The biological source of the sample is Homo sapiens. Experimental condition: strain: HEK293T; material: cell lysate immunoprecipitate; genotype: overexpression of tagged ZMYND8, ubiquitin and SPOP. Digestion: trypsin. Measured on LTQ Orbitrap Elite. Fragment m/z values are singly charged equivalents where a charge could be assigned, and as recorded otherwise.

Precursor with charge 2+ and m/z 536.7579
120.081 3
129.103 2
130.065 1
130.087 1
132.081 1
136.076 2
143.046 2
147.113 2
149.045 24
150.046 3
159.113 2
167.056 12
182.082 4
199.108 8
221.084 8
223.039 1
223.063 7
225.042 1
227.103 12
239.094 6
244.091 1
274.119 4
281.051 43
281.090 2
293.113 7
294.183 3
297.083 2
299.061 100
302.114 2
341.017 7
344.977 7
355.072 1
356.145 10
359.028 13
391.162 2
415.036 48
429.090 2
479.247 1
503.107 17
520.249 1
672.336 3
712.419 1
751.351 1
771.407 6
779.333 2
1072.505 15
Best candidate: DWVLNEFK with a sodium ion in place of a proton (+21.982 Da) (unlocalised) - low, 40%
Observed mass: 1071.501 Da
Peak labels: imm F 120.081 | y1-H2O 129.103 | y1-NH3 130.087 | y1 147.113 | a2 274.119 | y2 294.183 | b2 302.114 | y7 2+ 479.247 | y5 672.336 | y6 771.407 | b6 779.333